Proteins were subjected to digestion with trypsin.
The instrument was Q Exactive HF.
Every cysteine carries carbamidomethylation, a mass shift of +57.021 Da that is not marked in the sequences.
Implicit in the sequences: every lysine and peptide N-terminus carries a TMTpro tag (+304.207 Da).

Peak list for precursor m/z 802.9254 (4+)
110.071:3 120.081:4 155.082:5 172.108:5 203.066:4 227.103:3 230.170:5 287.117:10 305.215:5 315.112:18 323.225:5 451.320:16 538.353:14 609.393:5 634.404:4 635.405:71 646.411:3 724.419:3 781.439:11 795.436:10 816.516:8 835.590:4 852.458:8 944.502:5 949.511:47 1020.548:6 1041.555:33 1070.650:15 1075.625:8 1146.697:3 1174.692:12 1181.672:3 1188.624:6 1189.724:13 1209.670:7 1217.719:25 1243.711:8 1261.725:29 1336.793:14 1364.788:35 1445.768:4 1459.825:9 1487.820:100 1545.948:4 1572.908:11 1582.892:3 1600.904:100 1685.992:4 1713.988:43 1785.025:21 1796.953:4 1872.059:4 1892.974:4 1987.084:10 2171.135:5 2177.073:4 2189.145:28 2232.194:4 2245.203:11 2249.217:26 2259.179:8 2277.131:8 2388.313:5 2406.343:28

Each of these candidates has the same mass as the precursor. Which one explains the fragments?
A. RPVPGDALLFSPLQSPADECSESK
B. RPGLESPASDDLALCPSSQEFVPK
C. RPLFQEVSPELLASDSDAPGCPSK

C, peptide RPLFQEVSPELLASDSDAPGCPSK. b and y ion matches: 2 for A, 1 for B and 17 for C.

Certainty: very strong, 99%
Labelled peaks: 1600.904: b11, 1487.820: b10, 635.405: y3, 949.511: y6, 1713.988: b12, 1261.725: b8, 2189.145: b17, 1785.025: b13, 315.112: internal-PGC, 451.320: y1, 538.353: y2, 1174.692: b7, 1572.908: a11, 1987.084: b15, 795.436: y4, 1459.825: a10, 852.458: y5, 1243.711: b8-H2O, 1075.625: b6, 1020.548: y7, 2171.135: b17-H2O, 155.082: internal-PG, 305.215: intact tag, 120.081: imm F, 1685.992: a12, 203.066: internal-SD, 1872.059: b14, 227.103: internal-PE, 1582.892: b11-H2O, 1146.697: a7